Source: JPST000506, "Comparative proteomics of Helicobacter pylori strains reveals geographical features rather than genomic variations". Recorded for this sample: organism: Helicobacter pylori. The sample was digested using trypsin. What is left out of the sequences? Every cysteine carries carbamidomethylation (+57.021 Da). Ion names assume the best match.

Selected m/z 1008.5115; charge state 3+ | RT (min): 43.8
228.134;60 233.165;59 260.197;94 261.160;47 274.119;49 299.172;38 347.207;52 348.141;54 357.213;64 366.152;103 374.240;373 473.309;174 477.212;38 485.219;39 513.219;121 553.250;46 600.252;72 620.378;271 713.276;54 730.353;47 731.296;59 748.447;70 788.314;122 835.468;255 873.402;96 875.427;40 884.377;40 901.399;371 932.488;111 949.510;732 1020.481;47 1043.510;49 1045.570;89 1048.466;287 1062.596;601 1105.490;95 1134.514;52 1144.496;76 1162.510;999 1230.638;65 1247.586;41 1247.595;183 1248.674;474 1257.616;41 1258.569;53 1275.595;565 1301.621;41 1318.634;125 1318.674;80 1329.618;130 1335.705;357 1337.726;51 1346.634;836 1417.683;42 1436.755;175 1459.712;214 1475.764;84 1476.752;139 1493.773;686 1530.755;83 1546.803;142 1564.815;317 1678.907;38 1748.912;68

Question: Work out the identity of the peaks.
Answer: {"y2 +LK": 260.197, "y3 +N": 374.240, "y4 +V": 473.309, "y5 +F": 620.378, "y7 +SQ": 835.468, "y8 +N": 949.510, "y9 +L": 1062.596, "y10 +W": 1248.674, "y11 +S": 1335.705, "y12 +T": 1436.755, "y13 +G": 1493.773, "y14 +A": 1564.815, "b3 +NNH": 366.152, "b4 +F": 513.219, "b5 +S": 600.252, "b6 +M": 731.296, "b7 +G": 788.314, "b8 +L": 901.399, "b9 +F": 1048.466, "b10 +G": 1105.490, "b10²⁺": 553.250, "b11 +G": 1162.510, "b12 +I": 1275.595, "b13 +A": 1346.634, "b14 +L": 1459.712, "b15 +A": 1530.755, "y3-NH3": 357.213, "y8-NH3": 932.488, "y9-NH3": 1045.570, "y11-NH3": 1318.674, "y13-H2O": 1475.764, "y13-NH3": 1476.752, "y14-H2O": 1546.803, "b3-H2O": 348.141, "b6-H2O": 713.276, "b8-NH3": 884.377, "b11-H2O": 1144.496, "b12-NH3": 1258.569, "a8": 873.402, "a11": 1134.514, "a12": 1247.595, "a13": 1318.634, "int(LN)": 228.134, "int(LF-CO)": 233.165, "int(LF)": 261.160, "int(SW)": 274.119, "int(GGIA)": 299.172, "int(NSQF)": 477.212}

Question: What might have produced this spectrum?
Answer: {"NNHFSMGLFGGIALAGTSWLNSQFVNLK": "high, 99%"}

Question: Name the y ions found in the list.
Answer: y2, y3, y4, y5, y7, y8, y9, y10, y11, y12, y13 and y14.